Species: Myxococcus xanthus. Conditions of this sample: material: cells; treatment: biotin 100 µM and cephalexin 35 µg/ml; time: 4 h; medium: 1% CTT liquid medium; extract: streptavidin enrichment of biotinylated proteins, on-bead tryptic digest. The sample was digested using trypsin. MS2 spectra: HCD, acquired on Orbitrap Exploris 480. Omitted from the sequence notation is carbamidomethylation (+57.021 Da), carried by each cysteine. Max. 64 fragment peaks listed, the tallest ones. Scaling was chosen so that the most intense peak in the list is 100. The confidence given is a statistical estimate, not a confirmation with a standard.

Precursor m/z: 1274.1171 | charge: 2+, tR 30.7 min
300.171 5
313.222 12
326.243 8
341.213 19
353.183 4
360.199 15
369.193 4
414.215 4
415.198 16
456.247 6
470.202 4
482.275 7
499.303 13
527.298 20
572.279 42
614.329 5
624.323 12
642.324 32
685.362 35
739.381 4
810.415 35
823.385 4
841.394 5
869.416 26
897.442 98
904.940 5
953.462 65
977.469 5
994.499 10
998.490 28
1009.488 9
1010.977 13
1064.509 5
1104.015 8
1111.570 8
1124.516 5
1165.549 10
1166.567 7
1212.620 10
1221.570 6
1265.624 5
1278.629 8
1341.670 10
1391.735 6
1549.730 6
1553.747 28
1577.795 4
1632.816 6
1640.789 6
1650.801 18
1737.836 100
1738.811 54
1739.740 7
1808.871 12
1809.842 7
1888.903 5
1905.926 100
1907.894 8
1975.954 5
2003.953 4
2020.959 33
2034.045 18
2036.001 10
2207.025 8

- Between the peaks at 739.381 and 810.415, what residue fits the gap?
  Peak-to-peak difference 71.034; matches alanine (A), residue mass 71.037.

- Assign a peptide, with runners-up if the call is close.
  AGVLWDPAPSPDETLTPDLPDANR (confidence 0.99)

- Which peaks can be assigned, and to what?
  300.171 (int(LW)), 353.183 (int(PAPS)), 360.199 (y3), 415.198 (int(LWD)), 470.202 (int(WDPA)), 499.303 (a5), 527.298 (b5), 572.279 (y5), 614.329 (a6), 642.324 (b6), 685.362 (y6), 739.381 (b7), 810.415 (b8), 869.416 (y16(2+)), 897.442 (y8), 904.940 (y17(2+)), 953.462 (y18(2+)), 994.499 (b10), 998.490 (y9), 1010.977 (y19(2+)), 1104.015 (y20(2+)), 1111.570 (y10), 1212.620 (y11), 1341.670 (y12), 1553.747 (y14), 1640.789 (y15), 1650.801 (b16), 1737.836 (y16), 1808.871 (y17), 1888.903 (y18-NH3), 1905.926 (y18), 1975.954 (b19), 2020.959 (y19), 2207.025 (y20)

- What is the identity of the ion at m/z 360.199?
  Ion: y3. m/z: 360.199. Corresponds to the last 3 residues (ANR), charge 1+.

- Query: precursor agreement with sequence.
  The theoretical m/z is 1274.1217, which gives an error of -3.6 ppm.